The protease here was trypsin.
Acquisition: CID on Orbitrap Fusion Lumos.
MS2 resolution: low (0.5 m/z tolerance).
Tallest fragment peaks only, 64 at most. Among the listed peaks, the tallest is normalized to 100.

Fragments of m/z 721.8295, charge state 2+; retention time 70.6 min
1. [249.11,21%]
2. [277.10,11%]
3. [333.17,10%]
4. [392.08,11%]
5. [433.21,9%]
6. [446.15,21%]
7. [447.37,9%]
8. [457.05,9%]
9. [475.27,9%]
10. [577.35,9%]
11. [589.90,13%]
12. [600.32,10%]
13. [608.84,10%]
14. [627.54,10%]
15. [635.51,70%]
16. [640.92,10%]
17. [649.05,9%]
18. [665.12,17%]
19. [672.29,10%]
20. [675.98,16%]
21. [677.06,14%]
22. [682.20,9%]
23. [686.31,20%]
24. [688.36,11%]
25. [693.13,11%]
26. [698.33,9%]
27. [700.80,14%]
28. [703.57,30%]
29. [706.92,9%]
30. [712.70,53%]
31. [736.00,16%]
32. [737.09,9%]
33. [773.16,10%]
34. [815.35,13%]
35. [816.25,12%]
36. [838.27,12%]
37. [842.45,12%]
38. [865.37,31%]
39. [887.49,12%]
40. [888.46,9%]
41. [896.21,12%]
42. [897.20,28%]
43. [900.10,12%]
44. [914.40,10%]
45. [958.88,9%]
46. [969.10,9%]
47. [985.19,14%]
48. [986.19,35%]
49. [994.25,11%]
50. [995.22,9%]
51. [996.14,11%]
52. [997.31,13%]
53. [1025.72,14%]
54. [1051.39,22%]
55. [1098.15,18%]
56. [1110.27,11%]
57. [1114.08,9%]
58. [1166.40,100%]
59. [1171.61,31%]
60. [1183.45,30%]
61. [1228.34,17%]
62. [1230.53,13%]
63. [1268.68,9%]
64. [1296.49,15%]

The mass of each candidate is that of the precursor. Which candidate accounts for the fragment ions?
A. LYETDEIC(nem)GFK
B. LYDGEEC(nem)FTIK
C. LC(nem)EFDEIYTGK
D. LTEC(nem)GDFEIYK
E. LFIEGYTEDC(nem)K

LYDGEEC(nem)FTIK, listed as B. Counting the matched b and y ions gives 4 for A, 12 for B, 2 for C, 3 for D and 2 for E.

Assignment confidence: 0.99
Ions assigned:
m/z 249.11: a2
m/z 277.10: b2
m/z 392.08: b3
m/z 433.21: y6^2
m/z 712.70: parent-18^2
m/z 865.37: y6
m/z 994.25: y7
m/z 1051.39: y8
m/z 1166.40: y9
m/z 1183.45: b9
m/z 1296.49: b10